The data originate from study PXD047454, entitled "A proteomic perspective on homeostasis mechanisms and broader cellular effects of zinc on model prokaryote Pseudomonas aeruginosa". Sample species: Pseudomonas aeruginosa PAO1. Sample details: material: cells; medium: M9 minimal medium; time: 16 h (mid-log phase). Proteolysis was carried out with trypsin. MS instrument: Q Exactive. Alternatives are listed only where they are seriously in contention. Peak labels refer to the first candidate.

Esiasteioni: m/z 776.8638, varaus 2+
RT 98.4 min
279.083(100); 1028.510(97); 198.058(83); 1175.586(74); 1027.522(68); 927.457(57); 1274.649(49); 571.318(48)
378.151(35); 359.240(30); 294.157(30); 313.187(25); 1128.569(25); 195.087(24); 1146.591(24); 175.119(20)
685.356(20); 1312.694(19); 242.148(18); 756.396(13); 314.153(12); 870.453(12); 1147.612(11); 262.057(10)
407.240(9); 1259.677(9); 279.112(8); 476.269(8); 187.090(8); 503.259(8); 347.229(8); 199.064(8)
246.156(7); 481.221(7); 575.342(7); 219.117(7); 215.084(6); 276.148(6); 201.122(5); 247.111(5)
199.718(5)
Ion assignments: y1 175.119; y2 246.156; y3 359.240; y5 571.318; y6 685.356; y7 756.396; y9 927.457; y10 1028.510; y11 1175.586; y12 1274.649; b2 279.083; b3 378.151; b2-64 215.084; b3-64 314.153; int M(ox)V-28 219.117; int M(ox)V 247.111
Assignment: MM(ox)VFTGNANPDLAR
Estimated probability: 0.75
Could also be: M(ox)MVFTGNANPDLAR (prob. 0.25)
The doubt is over which residue is modified.
Protein: Ribose-phosphate pyrophosphokinase (prs, Q9HVC5)
Location: 4-17
Measured neutral mass: 1551.713 Da
Probable second peptide in the scan: LQALTPAQLDEAQR, charge 2, m/z 777.42; its peaks: b2 242.148; b3 313.187; y4 503.259; y9 1027.522; y10 1128.569